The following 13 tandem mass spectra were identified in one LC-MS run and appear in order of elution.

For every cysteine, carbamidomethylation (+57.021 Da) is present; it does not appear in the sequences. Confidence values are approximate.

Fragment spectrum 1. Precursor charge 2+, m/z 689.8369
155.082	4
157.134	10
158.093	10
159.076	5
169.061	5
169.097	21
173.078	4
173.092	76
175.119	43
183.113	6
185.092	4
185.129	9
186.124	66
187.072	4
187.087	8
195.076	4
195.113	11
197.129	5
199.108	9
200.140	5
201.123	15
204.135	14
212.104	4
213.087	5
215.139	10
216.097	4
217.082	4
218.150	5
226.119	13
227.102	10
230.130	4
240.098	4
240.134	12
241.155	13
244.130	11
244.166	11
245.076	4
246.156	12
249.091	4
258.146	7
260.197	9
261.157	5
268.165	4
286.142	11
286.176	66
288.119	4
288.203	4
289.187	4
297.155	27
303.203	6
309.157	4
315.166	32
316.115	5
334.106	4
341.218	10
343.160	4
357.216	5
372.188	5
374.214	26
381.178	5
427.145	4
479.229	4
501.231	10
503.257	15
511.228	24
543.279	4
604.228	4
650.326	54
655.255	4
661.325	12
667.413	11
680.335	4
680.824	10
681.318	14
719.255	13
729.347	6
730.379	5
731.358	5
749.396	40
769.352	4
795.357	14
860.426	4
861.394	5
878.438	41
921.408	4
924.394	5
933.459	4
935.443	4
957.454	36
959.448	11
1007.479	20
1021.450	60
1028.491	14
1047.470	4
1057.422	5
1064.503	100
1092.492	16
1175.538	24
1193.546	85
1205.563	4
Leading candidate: GKEGEEVFEQAR
Conf.: 0.99
Theoretical neutral mass: 1377.6525 Da | Explained intensity: 51% | Cleavages seen: 11 of 11 | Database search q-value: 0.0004
Fragment matches: 175.119: y1; 246.156: y2; 374.214: y3; 503.257: y4; 650.326: y5; 749.396: y6; 878.438: y7; 1007.479: y8; 1064.503: y9; 1193.546: y10; 661.325: y11^2; 186.124: b2; 315.166: b3; 372.188: b4; 501.231: b5; 729.347: b7; 158.093: y1-NH3; 860.426: y7-H2O; 1047.470: y9-NH3; 1175.538: y10-H2O; 169.097: b2-NH3; 297.155: b3-H2O; 680.824: prec-H2O^2; 681.318: prec-NH3^2; 159.076: internal EG-CO; 169.061: internal EG-H2O; 187.072: internal EG; 240.134: internal KE-H2O; 258.146: internal KE; 316.115: internal EGE

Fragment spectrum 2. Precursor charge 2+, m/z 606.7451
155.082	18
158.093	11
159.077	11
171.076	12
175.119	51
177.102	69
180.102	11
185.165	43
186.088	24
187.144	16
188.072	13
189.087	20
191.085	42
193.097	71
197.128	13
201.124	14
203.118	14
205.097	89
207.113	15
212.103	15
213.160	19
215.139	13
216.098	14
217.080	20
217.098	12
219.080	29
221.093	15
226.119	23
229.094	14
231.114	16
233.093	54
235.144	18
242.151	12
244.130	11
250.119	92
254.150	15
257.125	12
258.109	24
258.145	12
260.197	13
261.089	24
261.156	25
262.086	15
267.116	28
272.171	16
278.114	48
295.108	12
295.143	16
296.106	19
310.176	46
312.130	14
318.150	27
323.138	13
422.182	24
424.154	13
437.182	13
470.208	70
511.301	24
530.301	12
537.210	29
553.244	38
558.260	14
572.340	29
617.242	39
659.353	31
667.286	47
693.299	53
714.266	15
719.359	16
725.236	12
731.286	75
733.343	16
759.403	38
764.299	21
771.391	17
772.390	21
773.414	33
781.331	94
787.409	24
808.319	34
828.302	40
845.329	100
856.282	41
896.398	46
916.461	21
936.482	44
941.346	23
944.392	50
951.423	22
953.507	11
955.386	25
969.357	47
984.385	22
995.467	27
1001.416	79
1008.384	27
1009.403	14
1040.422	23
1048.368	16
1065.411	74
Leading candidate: FGYNNM[Oxidation]CYK
Conf.: 0.99
Theoretical neutral mass: 1211.4740 Da | Explained intensity: 33% | Cleavages seen: 7 of 8 | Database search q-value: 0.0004
Fragment matches: 310.176: y2; 470.208: y3; 617.242: y4; 731.286: y5; 845.329: y6; 1008.384: y7; 1065.411: y8; 205.097: b2; 553.244: y4-CH4SO; 667.286: y5-CH4SO; 781.331: y6-CH4SO; 828.302: y6-NH3; 944.392: y7-CH4SO; 1001.416: y8-CH4SO; 1048.368: b8-H2O; 177.102: a2

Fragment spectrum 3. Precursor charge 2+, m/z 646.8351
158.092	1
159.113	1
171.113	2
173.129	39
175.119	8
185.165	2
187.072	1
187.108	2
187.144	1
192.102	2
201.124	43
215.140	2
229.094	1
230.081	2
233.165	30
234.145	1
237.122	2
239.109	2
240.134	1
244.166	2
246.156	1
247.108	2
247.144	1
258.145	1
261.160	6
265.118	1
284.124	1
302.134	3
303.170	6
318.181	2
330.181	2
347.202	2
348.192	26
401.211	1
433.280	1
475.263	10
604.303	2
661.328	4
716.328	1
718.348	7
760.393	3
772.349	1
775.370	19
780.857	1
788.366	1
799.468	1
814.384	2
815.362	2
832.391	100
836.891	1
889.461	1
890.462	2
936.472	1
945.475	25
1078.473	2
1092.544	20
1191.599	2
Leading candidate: TVFIGGGGEGATAR
Conf.: 0.99
Theoretical neutral mass: 1291.6521 Da | Explained intensity: 87% | Cleavages seen: 11 of 13 | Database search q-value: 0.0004
Fragment matches: 175.119: y1; 246.156: y2; 347.202: y3; 475.263: y5; 604.303: y6; 661.328: y7; 718.348: y8; 775.370: y9; 832.391: y10; 945.475: y11; 1092.544: y12; 201.124: b2; 348.192: b3; 158.092: y1-NH3; 401.211: y4-NH3; 814.384: y10-H2O; 815.362: y10-NH3; 330.181: b3-H2O; 173.129: a2; 171.113: internal IG; 187.072: internal GE; 229.094: internal GGGG; 233.165: internal FI-CO; 247.144: internal VF; 261.160: internal FI; 318.181: internal FIG

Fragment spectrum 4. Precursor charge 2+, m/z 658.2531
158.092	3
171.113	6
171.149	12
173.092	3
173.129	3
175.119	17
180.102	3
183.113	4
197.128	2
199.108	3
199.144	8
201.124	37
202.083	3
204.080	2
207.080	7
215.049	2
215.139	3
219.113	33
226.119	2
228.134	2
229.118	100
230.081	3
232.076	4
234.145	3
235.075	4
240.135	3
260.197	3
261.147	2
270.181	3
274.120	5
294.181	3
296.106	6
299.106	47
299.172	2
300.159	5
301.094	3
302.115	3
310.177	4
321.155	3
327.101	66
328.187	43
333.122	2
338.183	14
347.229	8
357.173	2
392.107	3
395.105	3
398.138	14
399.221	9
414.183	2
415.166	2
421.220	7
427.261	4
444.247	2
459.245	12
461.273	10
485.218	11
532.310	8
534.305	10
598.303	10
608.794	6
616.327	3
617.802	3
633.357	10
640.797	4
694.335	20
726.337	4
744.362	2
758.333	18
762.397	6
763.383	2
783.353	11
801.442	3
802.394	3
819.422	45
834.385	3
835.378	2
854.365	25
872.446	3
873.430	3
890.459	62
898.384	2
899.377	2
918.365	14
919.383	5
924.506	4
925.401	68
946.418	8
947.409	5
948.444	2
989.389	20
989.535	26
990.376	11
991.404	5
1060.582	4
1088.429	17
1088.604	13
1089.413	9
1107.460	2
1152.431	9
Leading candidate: YM[Oxidation]SCCLM[Oxidation]YR
Conf.: 0.90
Theoretical neutral mass: 1314.4865 Da | Explained intensity: 18% | Cleavages seen: 7 of 8 | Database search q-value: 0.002
Fragment matches: 175.119: y1; 338.183: y2; 485.218: y3; 598.303: y4; 758.333: y5; 918.365: y6; 1152.431: y8; 398.138: b3; 158.092: y1-NH3; 321.155: y2-NH3; 421.220: y3-CH4SO; 534.305: y4-CH4SO; 694.335: y5-CH4SO; 854.365: y6-CH4SO; 1088.429: y8-CH4SO

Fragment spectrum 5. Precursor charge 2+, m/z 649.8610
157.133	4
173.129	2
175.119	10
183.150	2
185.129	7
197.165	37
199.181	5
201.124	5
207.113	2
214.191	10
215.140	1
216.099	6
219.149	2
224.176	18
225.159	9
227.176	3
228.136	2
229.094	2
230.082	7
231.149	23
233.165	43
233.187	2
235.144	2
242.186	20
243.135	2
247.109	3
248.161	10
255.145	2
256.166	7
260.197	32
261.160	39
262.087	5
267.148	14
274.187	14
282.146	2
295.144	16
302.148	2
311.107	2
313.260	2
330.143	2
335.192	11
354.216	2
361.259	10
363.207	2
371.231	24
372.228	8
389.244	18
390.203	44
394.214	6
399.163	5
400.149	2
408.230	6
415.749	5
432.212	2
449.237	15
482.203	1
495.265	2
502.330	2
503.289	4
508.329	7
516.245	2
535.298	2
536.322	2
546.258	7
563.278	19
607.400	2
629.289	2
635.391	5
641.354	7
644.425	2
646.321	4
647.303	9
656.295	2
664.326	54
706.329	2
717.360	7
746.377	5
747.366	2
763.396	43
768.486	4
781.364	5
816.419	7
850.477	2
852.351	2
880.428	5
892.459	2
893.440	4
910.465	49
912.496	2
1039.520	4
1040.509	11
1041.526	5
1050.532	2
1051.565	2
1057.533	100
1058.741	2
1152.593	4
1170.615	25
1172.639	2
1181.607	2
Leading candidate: KIFFVTNNSTK
Conf.: 0.99
Theoretical neutral mass: 1297.7030 Da | Explained intensity: 65% | Cleavages seen: 10 of 10 | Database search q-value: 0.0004
Fragment matches: 248.161: y2; 335.192: y3; 449.237: y4; 563.278: y5; 282.146: y5^2; 664.326: y6; 763.396: y7; 910.465: y8; 1057.533: y9; 1170.615: y10; 242.186: b2; 536.322: b4; 635.391: b5; 850.477: b7; 1051.565: b9; 1152.593: b10; 432.212: y4-NH3; 546.258: y5-NH3; 646.321: y6-H2O; 647.303: y6-NH3; 746.377: y7-NH3; 892.459: y8-H2O; 893.440: y8-NH3; 1039.520: y9-H2O; 1040.509: y9-NH3; 224.176: b2-H2O; 225.159: b2-NH3; 372.228: b3-NH3; 214.191: a2; 361.259: a3; 508.329: a4; 607.400: a5; 641.354: prec-NH3^2; 173.129: internal VT-CO; 201.124: internal VT; 216.099: internal TN; 229.094: internal NN; 233.165: internal IF-CO; 261.160: internal IF; 267.148: internal FF-CO; 295.144: internal FF; 330.143: internal TNN; 394.214: internal FFV; 408.230: internal IFF

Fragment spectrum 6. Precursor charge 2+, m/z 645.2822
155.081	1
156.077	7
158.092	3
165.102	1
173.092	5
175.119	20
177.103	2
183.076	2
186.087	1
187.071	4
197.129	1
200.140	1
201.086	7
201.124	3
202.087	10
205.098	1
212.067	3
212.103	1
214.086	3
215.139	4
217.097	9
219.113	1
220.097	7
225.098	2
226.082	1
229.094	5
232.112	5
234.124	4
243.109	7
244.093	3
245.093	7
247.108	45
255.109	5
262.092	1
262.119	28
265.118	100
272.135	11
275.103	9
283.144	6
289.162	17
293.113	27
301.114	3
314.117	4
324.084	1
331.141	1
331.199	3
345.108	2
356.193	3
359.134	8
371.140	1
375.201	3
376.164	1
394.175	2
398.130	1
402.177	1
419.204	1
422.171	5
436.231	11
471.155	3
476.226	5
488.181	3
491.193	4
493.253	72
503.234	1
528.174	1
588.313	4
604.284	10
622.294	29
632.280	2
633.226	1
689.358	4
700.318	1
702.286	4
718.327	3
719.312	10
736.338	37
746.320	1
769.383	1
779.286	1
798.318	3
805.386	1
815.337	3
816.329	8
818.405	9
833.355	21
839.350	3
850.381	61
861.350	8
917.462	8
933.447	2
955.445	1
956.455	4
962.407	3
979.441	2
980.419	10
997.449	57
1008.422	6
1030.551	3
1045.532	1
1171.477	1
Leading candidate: EYFNNEGFNR
Conf.: 0.99
Theoretical neutral mass: 1288.5473 Da | Explained intensity: 67% | Cleavages seen: 8 of 9 | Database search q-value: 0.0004
Fragment matches: 175.119: y1; 289.162: y2; 436.231: y3; 493.253: y4; 622.294: y5; 736.338: y6; 850.381: y7; 997.449: y8; 293.113: b2; 158.092: y1-NH3; 272.135: y2-NH3; 419.204: y3-NH3; 476.226: y4-NH3; 604.284: y5-H2O; 718.327: y6-H2O; 719.312: y6-NH3; 833.355: y7-NH3; 979.441: y8-H2O; 980.419: y8-NH3; 275.103: b2-H2O; 422.171: b3-H2O; 265.118: a2; 177.103: internal GF-CO; 187.071: internal EG; 205.098: internal GF; 226.082: internal NE-H2O; 229.094: internal NN; 234.124: internal FN-CO; 244.093: internal NE; 262.119: internal FN; 301.114: internal NEG; 376.164: internal FNN

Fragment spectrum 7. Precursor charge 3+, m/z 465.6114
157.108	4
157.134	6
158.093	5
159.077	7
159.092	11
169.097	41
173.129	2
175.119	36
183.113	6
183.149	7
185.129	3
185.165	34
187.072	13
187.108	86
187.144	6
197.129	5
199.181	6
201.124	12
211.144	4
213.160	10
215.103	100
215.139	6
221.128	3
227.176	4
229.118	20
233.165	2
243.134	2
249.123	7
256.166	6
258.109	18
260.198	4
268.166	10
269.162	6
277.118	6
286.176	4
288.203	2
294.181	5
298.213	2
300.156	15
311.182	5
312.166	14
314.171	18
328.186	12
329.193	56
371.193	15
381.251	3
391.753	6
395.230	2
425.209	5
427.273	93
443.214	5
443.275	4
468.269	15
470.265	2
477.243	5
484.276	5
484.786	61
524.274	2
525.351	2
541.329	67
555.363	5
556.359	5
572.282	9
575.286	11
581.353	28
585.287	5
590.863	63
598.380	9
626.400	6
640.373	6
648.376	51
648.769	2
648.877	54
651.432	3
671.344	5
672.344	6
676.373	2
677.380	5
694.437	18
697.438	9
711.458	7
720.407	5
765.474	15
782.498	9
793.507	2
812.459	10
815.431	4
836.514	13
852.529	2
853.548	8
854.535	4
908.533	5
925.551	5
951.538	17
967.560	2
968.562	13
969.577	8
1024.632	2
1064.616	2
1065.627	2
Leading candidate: VDVLDAALLRPGR
Conf.: 0.99
Theoretical neutral mass: 1393.8041 Da | Explained intensity: 78% | Cleavages seen: 10 of 12 | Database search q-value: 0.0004
Fragment matches: 175.119: y1; 329.193: y3; 598.380: y5; 711.458: y6; 782.498: y7; 391.753: y7^2; 427.273: y8^2; 968.562: y9; 484.786: y9^2; 541.329: y10^2; 590.863: y11^2; 648.376: y12^2; 215.103: b2; 314.171: b3; 157.108: y1-H2O; 158.093: y1-NH3; 311.182: y3-H2O; 312.166: y3-NH3; 468.269: y4-NH3; 581.353: y5-NH3; 694.437: y6-NH3; 765.474: y7-NH3; 836.514: y8-NH3; 951.538: y9-NH3; 1064.616: y10-NH3; 524.274: b5-H2O; 187.108: a2; 286.176: a3; 157.134: internal AL-CO; 159.077: internal DA-CO; 185.129: internal AL; 185.165: internal VL-CO; 187.072: internal DA; 199.181: internal LL-CO; 201.124: internal LD-CO; 213.160: internal VL; 227.176: internal LL; 229.118: internal LD; 256.166: internal AAL; 258.109: internal DAA; 298.213: internal ALL; 300.156: internal LDA; 328.186: internal DVL; 371.193: internal LDAA; 443.214: internal DVLD; 648.877: y12^2+i; 1065.627: y10-NH3+i

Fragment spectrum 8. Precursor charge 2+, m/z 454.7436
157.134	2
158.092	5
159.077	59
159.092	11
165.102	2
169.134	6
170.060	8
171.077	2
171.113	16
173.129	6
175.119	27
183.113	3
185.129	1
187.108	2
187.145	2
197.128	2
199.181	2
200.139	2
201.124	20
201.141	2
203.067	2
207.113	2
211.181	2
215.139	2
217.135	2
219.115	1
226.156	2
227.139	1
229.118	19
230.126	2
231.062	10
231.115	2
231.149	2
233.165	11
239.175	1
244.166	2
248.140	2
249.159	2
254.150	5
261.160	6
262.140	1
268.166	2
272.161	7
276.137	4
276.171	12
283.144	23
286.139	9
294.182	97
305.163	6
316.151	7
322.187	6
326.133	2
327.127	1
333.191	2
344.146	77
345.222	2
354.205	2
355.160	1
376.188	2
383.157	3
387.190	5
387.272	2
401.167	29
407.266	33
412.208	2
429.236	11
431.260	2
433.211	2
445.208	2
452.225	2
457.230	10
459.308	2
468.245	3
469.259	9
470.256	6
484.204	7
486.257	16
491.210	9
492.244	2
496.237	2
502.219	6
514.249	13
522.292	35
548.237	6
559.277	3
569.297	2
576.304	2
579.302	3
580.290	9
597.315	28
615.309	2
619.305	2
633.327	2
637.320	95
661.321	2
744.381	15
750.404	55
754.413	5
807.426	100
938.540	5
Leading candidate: TGLDDLFK
Conf.: 0.99
Theoretical neutral mass: 907.4651 Da | Explained intensity: 70% | Cleavages seen: 6 of 7 | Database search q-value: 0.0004
Fragment matches: 294.182: y2; 407.266: y3; 522.292: y4; 637.320: y5; 750.404: y6; 807.426: y7; 159.077: b2; 272.161: b3; 387.190: b4; 502.219: b5; 276.171: y2-H2O; 619.305: y5-H2O; 254.150: b3-H2O; 484.204: b5-H2O; 244.166: a3; 171.113: internal GL; 201.124: internal LD-CO; 203.067: internal DD-CO; 229.118: internal LD; 231.062: internal DD; 233.165: internal LF-CO; 261.160: internal LF; 286.139: internal GLD; 344.146: internal LDD; 376.188: internal DLF; 401.167: internal GLDD; 457.230: internal LDDL; 491.210: internal DDLF

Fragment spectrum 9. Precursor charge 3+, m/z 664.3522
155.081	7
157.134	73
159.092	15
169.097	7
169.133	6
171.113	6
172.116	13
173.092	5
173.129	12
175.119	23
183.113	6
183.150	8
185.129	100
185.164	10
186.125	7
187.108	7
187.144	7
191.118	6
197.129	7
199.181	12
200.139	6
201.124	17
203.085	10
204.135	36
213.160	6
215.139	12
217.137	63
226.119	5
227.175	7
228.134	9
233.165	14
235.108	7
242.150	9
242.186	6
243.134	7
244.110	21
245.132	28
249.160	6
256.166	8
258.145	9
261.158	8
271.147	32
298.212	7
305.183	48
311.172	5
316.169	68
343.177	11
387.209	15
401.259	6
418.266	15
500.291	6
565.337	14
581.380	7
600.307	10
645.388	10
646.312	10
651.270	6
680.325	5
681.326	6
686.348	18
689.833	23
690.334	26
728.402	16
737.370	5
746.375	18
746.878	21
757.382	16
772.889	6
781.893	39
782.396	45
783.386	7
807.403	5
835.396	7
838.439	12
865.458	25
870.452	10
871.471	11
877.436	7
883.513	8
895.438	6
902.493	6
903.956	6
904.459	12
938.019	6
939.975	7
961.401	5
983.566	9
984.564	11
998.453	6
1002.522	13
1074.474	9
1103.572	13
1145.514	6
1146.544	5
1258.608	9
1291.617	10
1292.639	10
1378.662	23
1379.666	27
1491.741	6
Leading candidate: LAMIAISGMTHHYFLTGK
Conf.: 0.99
Theoretical neutral mass: 1990.0169 Da | Explained intensity: 65% | Cleavages seen: 14 of 17 | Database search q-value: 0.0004
Fragment matches: 204.135: y2; 305.183: y3; 418.266: y4; 565.337: y5; 728.402: y6; 865.458: y7; 1002.522: y8; 1103.572: y9; 1291.617: y11; 646.312: y11^2; 1378.662: y12; 689.833: y12^2; 1491.741: y13; 746.375: y13^2; 781.893: y14^2; 838.439: y15^2; 903.956: y16^2; 185.129: b2; 316.169: b3; 500.291: b5; 186.125: y2-H2O; 187.108: y2-NH3; 201.124: y4-NH3^2; 681.326: y12-NH3^2; 737.370: y13-H2O^2; 772.889: y14-H2O^2; 895.438: y16-NH3^2; 870.452: b9-H2O; 157.134: a2; 187.144: internal LT-CO; 197.129: internal LT-H2O; 203.085: internal AM; 215.139: internal LT; 217.137: internal MI-CO; 233.165: internal FL-CO; 245.132: internal MI; 258.145: internal ISG; 261.158: internal FL; 298.212: internal IAI; 387.209: internal AMIA; 690.334: y12^2+i; 746.878: y13^2+i; 782.396: y14^2+i; 904.459: y16^2+i; 1379.666: y12+i

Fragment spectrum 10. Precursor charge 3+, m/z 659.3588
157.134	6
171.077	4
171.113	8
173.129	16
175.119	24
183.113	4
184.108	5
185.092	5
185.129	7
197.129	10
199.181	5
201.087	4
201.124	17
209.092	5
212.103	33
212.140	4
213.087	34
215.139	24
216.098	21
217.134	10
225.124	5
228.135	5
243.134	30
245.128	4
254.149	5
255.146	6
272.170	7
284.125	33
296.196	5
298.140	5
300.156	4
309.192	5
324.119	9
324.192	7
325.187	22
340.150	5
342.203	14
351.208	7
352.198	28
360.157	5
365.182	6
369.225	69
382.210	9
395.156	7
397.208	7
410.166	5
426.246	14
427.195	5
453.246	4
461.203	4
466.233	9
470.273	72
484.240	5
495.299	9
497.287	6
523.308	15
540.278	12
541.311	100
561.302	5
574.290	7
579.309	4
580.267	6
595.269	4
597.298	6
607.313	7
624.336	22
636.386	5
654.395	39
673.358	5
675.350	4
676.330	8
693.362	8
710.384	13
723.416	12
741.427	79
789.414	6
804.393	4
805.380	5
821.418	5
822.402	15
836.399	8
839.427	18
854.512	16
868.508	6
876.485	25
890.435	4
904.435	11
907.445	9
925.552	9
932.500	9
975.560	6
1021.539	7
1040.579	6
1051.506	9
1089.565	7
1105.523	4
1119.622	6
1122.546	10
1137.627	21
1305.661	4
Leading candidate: TNPNLGLEPDALSLATPPR
Conf.: 0.99
Theoretical neutral mass: 1975.0375 Da | Explained intensity: 73% | Cleavages seen: 16 of 18 | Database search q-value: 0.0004
Fragment matches: 175.119: y1; 272.170: y2; 369.225: y3; 470.273: y4; 541.311: y5; 654.395: y6; 741.427: y7; 854.512: y8; 925.552: y9; 1040.579: y10; 1137.627: y11; 216.098: b2; 427.195: b4; 540.278: b5; 597.298: b6; 710.384: b7; 839.427: b8; 1051.506: b10; 1122.546: b11; 255.146: y2-NH3; 352.198: y3-NH3; 453.246: y4-NH3; 636.386: y6-H2O; 723.416: y7-H2O; 1119.622: y11-H2O; 410.166: b4-NH3; 693.362: b7-NH3; 821.418: b8-H2O; 822.402: b8-NH3; 1105.523: b11-NH3; 157.134: internal AL-CO; 171.113: internal LG; 173.129: internal LS-CO; 183.113: internal LS-H2O; 184.108: internal NP-CO; 185.092: internal PD-CO; 185.129: internal AL; 201.124: internal LS; 212.103: internal NP; 213.087: internal PD; 215.139: internal LE-CO; 225.124: internal LE-H2O; 228.135: internal NL; 243.134: internal LE; 284.125: internal PDA; 300.156: internal GLE; 325.187: internal PNL; 382.210: internal PNLG; 397.208: internal GLEP; 484.240: internal PDALS; 624.336: internal PNLGLE

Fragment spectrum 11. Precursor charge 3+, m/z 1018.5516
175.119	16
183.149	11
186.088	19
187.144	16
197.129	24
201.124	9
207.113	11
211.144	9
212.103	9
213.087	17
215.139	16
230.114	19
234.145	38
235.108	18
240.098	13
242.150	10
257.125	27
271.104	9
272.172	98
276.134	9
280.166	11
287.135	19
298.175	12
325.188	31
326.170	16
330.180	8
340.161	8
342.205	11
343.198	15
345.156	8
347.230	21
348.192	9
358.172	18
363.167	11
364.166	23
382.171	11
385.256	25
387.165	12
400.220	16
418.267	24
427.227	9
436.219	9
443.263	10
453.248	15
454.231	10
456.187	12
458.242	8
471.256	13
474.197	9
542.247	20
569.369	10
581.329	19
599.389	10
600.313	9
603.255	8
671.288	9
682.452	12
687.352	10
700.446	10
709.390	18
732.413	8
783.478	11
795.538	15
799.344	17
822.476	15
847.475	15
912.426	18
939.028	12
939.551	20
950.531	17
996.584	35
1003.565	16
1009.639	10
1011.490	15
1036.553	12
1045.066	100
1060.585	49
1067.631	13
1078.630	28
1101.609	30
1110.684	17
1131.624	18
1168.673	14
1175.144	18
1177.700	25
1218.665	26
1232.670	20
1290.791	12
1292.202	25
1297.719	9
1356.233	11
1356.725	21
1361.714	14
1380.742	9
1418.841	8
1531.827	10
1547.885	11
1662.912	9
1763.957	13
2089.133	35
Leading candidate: LTQGAFSFLPDLTDEQIVKQIQYAISK
Conf.: 0.99
Theoretical neutral mass: 3052.6121 Da | Explained intensity: 59% | Cleavages seen: 23 of 26 | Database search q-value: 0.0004
Fragment matches: 234.145: y2; 347.230: y3; 418.267: y4; 581.329: y5; 709.390: y6; 822.476: y7; 950.531: y8; 1078.630: y9; 1177.700: y10; 1290.791: y11; 1418.841: y12; 1547.885: y13; 1662.912: y14; 1763.957: y15; 939.028: y16^2; 2089.133: y18; 1045.066: y18^2; 1101.609: y19^2; 1175.144: y20^2; 1218.665: y21^2; 1292.202: y22^2; 1356.233: y24^2; 215.139: b2; 343.198: b3; 400.220: b4; 471.256: b5; 201.124: y4-NH3^2; 1036.553: y18-NH3^2; 197.129: b2-H2O; 325.188: b3-H2O; 326.170: b3-NH3; 453.248: b5-H2O; 454.231: b5-NH3; 600.313: b6-H2O; 687.352: b7-H2O; 187.144: a2; 443.263: a5; 183.149: internal LP-CO; 186.088: internal QG; 207.113: internal FS-CO; 211.144: internal LP; 212.103: internal TQ-H2O; 213.087: internal PD; 230.114: internal TQ; 235.108: internal FS; 242.150: internal QI; 257.125: internal QGA; 276.134: internal GAF; 287.135: internal TQG; 330.180: internal SFL-H2O; 348.192: internal SFL; 358.172: internal TQGA; 363.167: internal QYA; 542.247: internal PDLTD; 671.288: internal PDLTDE; 1356.725: y24^2+i

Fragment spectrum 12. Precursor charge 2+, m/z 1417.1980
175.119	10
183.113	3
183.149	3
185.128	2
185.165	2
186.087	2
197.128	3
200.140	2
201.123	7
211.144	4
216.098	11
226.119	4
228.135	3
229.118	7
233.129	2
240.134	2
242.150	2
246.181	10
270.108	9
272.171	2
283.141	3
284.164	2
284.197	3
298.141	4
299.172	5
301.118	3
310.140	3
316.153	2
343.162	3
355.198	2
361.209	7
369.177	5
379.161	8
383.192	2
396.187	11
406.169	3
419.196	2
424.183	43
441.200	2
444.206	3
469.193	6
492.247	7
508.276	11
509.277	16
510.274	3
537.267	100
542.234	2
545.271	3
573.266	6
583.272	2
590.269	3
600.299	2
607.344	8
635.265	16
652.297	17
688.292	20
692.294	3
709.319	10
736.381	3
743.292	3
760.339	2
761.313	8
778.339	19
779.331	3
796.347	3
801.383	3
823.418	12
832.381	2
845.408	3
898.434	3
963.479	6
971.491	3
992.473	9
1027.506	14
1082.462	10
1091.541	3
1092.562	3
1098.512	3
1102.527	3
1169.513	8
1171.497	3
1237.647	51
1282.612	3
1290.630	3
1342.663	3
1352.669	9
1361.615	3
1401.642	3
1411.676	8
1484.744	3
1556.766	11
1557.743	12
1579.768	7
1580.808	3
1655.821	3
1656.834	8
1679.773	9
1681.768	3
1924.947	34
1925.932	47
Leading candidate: [Gln->pyro-Glu]-QPTNLDGSLPGDVGFDPLGFSEVFDVK
Conf.: 0.99
Theoretical neutral mass: 2832.3494 Da | Explained intensity: 61% | Cleavages seen: 18 of 26 | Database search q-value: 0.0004
Fragment matches: 246.181: y2; 361.209: y3; 508.276: y4; 607.344: y5; 736.381: y6; 823.418: y7; 1027.506: y9; 1237.647: y11; 1352.669: y12; 1556.766: y14; 1655.821: y15; 1924.947: y18; 1091.541: y21^2; 310.140: b3; 424.183: b4; 537.267: b5; 652.297: b6; 709.319: b7; 796.347: b8; 406.169: b4-H2O; 635.265: b6-NH3; 692.294: b7-NH3; 778.339: b8-H2O; 396.187: a4; 183.113: internal SL-H2O; 183.149: internal LP-CO; 200.140: internal NL-CO; 201.123: internal SL; 211.144: internal LP; 216.098: internal TN; 228.135: internal NL; 229.118: internal LD; 270.108: internal PGD; 298.141: internal SEV-H2O; 316.153: internal SEV; 343.162: internal NLD; 355.198: internal GSLP; 369.177: internal PGDV; 383.192: internal LPGD; 419.196: internal DVGF; 444.206: internal TNLD; 573.266: internal PGDVGF

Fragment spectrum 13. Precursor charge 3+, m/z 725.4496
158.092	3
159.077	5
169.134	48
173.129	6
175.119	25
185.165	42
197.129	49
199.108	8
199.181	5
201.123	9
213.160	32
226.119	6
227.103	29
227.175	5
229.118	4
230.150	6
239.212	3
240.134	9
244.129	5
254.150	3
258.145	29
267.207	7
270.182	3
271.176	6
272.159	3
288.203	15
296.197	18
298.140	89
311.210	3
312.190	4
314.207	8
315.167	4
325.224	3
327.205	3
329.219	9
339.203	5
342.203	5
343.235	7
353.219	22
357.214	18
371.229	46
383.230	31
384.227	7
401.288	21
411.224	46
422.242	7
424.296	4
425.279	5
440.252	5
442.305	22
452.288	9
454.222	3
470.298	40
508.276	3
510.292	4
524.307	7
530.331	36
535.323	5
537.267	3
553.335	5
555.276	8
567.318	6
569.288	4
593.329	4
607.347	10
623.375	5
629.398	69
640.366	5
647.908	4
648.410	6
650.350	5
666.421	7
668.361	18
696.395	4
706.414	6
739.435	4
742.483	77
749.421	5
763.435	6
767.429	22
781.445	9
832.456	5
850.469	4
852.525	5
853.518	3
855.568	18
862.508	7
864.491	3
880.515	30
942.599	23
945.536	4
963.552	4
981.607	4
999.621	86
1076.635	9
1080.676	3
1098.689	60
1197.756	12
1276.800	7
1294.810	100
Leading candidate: IVTGVPEAIPVVGSLLVELLR
Conf.: 0.99
Theoretical neutral mass: 2173.3086 Da | Explained intensity: 85% | Cleavages seen: 18 of 20 | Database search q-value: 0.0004
Fragment matches: 175.119: y1; 288.203: y2; 401.288: y3; 530.331: y4; 629.398: y5; 742.483: y6; 855.568: y7; 942.599: y8; 999.621: y9; 1098.689: y10; 1197.756: y11; 1294.810: y12; 647.908: y12^2; 213.160: b2; 314.207: b3; 371.229: b4; 470.298: b5; 696.395: b7; 767.429: b8; 880.515: b9; 1076.635: b11; 158.092: y1-NH3; 271.176: y2-NH3; 981.607: y9-H2O; 1080.676: y10-H2O; 1276.800: y12-H2O; 296.197: b3-H2O; 353.219: b4-H2O; 452.288: b5-H2O; 749.421: b8-H2O; 862.508: b9-H2O; 185.165: a2; 343.235: a4; 442.305: a5; 739.435: a8; 852.525: a9; 159.077: internal TG; 169.134: internal VP-CO; 173.129: internal VT-CO; 197.129: internal VP; 199.108: internal PE-CO; 199.181: internal LL-CO; 201.123: internal VT; 226.119: internal VGS-H2O; 227.103: internal PE; 227.175: internal LL; 229.118: internal VE; 240.134: internal VTG-H2O; 244.129: internal VGS; 254.150: internal GVP; 258.145: internal VTG; 298.140: internal PEA; 342.203: internal LVE; 357.214: internal VTGV; 411.224: internal PEAI; 440.252: internal PVVGS; 508.276: internal PEAIP; 553.335: internal PVVGSL; 607.347: internal PEAIPV; 648.410: y12^2+i

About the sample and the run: The digest was prepared with trypsin. These spectra were measured on Q Exactive.